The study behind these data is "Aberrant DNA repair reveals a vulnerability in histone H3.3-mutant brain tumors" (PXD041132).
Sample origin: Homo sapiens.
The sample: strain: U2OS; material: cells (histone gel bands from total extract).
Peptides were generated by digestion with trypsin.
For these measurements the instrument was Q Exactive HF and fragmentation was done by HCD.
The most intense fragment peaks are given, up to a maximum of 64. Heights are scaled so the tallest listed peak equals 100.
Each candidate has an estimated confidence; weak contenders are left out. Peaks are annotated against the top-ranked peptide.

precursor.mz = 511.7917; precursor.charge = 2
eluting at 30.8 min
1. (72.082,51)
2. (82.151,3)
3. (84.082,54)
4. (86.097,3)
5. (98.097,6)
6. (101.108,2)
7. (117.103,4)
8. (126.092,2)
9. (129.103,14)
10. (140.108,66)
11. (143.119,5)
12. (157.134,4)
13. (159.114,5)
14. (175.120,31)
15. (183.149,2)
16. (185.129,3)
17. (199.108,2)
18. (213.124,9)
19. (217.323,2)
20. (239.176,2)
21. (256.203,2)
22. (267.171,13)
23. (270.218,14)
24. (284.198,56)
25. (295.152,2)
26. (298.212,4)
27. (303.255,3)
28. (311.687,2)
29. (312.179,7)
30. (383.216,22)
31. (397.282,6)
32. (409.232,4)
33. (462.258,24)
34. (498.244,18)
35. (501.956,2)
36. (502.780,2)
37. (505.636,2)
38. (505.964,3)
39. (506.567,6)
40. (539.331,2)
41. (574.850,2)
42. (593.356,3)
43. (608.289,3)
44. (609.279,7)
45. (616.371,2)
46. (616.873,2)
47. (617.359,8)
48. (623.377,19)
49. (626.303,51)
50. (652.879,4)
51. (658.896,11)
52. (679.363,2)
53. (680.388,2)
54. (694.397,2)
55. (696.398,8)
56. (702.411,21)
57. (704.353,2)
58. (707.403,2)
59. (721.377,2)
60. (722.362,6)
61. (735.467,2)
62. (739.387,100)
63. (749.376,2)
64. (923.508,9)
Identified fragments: 175.120 [y1], 312.179 [y2], 383.216 [y3], 498.244 [y4], 626.303 [y5], 739.387 [y6], 923.508 [y7], 462.258 [y7++], 284.198 [b2], 397.282 [b3], 295.152 [y2-NH3], 608.289 [y5-H2O], 609.279 [y5-NH3], 721.377 [y6-H2O], 722.362 [y6-NH3], 267.171 [b2-NH3], 256.203 [a2], 270.218 [int(K(prop)I-CO)], 298.212 [int(K(prop)I)], 72.082 [Imm-V], 86.097 [Imm-L/I]
Peptide: VK(prop)IQDAHR
Certainty: fairly confident, 90%
Elemental formula: C44H75N15O13 | Share of listed intensity explained: 59% | Bond coverage: 7 of 7 | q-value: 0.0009 | Species: Homo sapiens | Precursor neutral mass: 1021.569 Da | Residues the ladder does not order: none